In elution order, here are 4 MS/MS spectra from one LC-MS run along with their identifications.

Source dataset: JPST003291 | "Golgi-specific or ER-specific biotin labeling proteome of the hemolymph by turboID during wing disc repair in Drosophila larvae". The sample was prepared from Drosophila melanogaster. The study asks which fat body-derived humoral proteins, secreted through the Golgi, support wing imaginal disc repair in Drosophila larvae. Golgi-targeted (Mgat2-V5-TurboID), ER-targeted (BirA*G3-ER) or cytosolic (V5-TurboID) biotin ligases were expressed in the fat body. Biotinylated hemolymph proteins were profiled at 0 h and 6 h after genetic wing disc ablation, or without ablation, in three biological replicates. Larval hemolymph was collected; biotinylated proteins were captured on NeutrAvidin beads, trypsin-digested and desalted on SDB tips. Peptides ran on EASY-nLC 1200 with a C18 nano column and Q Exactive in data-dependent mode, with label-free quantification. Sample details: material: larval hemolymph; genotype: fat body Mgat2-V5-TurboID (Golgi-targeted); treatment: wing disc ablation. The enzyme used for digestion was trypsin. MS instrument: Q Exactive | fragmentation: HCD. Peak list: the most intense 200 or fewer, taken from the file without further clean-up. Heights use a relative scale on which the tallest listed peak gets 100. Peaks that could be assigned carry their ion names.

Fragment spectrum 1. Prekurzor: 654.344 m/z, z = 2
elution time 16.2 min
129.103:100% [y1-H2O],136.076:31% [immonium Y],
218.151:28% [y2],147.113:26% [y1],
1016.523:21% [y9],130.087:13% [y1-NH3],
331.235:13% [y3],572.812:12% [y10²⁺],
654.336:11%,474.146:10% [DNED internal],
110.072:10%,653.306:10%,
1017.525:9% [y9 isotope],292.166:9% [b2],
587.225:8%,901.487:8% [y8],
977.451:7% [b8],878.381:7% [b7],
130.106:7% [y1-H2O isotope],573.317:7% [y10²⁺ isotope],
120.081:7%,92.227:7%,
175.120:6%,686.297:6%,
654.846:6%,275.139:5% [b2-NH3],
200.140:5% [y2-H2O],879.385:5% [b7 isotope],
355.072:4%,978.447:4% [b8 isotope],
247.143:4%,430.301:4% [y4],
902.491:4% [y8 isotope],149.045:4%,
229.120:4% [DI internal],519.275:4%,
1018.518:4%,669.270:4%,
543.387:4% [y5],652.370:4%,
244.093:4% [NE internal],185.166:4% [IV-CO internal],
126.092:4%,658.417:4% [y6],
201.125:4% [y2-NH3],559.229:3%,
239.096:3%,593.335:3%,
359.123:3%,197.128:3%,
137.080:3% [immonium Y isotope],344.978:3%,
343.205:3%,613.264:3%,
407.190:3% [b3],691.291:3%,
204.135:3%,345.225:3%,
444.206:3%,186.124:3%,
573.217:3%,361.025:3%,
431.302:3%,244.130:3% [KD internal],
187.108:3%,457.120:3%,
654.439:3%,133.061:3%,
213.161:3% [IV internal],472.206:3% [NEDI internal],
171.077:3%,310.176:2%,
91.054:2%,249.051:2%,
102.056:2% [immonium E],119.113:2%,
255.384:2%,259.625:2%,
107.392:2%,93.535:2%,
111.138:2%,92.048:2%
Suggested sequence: YKDNEDIVIAK [almost certain]
Share of listed intensity explained: 67%
Bonds covered: 9 of 10
Source protein: Protein disulfide-isomerase (Pdi, P54399)
Residues: 414-424

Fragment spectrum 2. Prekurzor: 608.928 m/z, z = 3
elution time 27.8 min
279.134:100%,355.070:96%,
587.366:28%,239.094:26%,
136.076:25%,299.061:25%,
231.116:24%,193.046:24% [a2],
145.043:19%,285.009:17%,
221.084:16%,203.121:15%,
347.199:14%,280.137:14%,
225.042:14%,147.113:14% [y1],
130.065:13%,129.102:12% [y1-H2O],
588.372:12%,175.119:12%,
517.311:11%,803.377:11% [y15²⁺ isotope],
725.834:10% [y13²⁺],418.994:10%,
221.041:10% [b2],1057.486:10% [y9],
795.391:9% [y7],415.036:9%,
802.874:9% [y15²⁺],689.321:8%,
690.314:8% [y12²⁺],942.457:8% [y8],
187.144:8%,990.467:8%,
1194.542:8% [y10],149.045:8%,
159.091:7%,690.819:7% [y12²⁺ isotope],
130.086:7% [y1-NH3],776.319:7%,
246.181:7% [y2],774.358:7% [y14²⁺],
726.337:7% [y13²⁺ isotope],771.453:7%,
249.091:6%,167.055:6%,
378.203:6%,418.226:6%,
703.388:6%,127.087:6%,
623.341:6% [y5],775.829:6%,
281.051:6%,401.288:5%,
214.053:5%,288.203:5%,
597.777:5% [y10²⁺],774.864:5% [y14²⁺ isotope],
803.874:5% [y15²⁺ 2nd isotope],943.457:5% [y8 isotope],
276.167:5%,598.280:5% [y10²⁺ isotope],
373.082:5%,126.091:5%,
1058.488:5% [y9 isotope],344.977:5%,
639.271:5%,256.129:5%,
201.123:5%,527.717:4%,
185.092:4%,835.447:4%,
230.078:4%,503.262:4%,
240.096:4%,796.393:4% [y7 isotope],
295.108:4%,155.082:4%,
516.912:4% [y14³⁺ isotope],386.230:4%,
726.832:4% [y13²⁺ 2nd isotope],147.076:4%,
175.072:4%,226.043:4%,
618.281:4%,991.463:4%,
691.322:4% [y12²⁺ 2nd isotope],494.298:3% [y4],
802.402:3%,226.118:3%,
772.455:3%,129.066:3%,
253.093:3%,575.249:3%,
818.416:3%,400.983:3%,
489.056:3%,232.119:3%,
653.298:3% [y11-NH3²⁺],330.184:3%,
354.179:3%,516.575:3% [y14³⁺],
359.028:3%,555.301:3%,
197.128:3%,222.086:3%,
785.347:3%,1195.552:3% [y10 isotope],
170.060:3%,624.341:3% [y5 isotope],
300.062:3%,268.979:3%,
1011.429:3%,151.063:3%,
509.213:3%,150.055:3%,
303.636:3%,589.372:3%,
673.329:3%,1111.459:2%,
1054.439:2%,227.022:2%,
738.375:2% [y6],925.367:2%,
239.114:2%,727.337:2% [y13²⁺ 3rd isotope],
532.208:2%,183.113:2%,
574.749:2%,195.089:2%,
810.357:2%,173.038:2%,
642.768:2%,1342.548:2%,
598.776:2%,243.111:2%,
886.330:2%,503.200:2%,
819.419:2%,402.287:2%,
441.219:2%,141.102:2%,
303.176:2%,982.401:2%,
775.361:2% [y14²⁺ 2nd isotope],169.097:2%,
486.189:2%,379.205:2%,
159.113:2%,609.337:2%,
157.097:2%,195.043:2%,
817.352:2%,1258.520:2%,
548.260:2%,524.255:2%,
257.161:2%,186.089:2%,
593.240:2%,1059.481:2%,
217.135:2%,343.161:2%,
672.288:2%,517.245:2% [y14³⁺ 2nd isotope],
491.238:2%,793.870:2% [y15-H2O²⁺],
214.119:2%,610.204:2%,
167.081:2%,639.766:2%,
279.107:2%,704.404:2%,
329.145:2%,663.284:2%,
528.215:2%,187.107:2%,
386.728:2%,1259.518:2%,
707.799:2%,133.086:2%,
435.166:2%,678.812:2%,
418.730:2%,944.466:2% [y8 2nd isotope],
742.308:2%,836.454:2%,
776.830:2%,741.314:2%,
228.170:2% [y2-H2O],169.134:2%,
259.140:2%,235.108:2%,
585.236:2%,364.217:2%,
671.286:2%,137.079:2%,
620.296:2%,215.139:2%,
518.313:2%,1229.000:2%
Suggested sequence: C[+45.9877]AGPAGQHDFGDEFTVK [highly likely]

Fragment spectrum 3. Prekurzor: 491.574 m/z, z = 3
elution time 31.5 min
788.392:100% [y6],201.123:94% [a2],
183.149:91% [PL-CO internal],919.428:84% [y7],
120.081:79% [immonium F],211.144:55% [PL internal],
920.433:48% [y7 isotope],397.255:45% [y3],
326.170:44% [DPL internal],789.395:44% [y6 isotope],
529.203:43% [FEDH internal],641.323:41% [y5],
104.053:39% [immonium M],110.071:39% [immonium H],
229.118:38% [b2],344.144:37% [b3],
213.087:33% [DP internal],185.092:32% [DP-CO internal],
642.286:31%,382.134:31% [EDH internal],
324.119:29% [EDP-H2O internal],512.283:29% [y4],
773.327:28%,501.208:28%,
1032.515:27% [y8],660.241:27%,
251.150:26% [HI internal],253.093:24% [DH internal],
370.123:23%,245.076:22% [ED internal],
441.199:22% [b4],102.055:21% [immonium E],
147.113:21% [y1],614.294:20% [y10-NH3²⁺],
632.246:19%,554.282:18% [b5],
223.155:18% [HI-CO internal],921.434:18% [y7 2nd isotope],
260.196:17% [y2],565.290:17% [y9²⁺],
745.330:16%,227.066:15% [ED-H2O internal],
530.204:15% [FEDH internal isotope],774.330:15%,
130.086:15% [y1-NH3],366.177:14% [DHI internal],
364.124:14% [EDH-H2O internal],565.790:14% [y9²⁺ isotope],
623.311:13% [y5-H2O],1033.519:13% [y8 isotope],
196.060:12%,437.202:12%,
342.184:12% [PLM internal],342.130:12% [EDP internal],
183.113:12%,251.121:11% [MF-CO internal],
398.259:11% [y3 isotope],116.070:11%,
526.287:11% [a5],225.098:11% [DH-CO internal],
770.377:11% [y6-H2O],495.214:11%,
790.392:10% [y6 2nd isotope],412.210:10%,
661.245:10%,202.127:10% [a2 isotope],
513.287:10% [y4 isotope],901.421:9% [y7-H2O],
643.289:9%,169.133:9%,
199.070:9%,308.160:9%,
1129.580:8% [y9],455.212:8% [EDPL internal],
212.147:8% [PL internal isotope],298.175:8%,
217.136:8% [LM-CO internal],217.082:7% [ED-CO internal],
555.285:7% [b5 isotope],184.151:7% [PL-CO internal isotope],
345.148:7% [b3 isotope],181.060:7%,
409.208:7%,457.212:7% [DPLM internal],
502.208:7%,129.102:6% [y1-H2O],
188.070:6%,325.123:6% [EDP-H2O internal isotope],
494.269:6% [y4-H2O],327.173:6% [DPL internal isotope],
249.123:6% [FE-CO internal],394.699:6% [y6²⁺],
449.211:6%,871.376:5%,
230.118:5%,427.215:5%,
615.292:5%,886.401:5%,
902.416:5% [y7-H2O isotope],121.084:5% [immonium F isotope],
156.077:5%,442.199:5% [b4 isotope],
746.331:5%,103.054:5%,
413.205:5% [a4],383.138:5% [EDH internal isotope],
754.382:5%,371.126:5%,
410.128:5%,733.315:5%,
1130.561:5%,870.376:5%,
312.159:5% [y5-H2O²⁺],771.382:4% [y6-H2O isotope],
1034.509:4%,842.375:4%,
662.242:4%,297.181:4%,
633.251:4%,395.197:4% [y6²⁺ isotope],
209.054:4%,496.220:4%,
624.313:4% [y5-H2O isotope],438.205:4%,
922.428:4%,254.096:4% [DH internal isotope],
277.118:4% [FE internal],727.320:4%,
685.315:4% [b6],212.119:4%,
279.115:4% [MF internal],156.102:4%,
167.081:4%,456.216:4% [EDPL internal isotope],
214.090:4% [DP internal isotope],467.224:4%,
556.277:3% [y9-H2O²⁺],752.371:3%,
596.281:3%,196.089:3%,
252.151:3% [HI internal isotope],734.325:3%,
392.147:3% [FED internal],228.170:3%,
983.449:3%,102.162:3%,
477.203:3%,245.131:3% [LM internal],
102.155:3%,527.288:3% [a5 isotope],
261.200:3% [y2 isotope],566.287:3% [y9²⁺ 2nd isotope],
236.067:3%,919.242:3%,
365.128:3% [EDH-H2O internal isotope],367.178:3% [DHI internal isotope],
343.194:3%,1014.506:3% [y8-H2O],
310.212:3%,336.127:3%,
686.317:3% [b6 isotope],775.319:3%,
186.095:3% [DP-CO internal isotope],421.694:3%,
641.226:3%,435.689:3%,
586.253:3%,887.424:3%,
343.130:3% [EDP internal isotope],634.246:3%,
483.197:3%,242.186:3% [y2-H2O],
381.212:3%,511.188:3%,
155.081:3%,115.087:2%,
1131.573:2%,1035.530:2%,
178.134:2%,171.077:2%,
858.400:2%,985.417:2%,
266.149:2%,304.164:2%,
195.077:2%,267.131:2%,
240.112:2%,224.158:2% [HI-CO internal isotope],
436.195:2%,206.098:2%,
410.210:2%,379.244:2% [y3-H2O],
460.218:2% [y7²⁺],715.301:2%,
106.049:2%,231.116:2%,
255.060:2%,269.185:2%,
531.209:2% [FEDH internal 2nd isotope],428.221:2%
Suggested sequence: VEDPLMFEDHIK [almost certain]
Share of listed intensity explained: 75%
Bonds covered: 10 of 11
Source protein: Larval serum protein 1 beta chain (Lsp1beta, P11996)
Residues: 46-57

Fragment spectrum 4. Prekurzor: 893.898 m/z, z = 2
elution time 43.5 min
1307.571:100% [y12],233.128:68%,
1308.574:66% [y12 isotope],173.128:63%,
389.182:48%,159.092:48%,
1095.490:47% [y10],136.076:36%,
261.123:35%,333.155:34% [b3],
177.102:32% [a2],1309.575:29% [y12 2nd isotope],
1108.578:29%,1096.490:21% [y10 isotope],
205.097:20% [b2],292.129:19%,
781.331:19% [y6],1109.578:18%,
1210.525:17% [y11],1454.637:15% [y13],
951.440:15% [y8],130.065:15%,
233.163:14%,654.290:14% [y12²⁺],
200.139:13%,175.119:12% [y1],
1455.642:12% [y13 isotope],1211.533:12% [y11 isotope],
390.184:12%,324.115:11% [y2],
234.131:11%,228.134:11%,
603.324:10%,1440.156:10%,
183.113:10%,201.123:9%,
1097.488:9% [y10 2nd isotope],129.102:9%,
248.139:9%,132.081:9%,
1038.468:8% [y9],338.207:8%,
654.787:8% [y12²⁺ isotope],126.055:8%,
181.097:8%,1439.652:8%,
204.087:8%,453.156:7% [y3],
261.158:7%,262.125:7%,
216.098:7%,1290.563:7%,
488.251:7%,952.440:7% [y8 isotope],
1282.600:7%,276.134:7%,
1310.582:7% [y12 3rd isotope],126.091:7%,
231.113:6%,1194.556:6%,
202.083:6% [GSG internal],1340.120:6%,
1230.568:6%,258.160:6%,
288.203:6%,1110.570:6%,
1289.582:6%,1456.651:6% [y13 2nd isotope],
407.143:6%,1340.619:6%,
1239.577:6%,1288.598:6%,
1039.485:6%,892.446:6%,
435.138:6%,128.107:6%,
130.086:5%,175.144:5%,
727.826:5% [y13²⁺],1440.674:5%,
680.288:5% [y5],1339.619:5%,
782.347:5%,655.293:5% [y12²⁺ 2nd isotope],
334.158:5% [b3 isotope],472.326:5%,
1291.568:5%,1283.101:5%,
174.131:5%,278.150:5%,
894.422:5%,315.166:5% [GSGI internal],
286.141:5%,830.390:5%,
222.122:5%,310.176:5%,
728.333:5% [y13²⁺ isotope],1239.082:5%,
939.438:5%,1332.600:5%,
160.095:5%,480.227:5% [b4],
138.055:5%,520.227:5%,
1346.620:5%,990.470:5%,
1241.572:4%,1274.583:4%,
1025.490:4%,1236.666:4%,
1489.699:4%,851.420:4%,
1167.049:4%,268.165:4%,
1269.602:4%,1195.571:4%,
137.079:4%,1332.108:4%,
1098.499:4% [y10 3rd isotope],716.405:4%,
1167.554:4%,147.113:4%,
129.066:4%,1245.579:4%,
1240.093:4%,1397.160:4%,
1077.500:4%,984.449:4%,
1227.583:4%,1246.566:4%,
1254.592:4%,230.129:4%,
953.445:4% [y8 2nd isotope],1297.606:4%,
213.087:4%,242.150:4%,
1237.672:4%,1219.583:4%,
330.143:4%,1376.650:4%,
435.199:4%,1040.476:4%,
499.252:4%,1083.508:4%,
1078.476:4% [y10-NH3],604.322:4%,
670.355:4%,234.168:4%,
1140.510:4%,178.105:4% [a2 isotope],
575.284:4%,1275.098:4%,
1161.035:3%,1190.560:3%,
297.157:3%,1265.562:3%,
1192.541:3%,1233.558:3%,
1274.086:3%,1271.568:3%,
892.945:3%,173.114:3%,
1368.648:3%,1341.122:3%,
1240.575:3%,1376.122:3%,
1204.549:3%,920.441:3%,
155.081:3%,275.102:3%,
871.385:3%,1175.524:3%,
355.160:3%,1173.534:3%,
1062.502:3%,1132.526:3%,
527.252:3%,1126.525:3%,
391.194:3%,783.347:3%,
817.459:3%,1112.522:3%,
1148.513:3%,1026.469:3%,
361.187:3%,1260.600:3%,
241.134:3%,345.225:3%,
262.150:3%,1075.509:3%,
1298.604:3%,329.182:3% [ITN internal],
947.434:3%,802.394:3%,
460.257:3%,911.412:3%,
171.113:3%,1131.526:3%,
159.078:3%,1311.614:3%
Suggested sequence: GFQFPDGSGITNIEC[+45.9877]R [highly likely]
Source protein: Hemolectin (Hml, Q9U5D0)
Residues: 263-278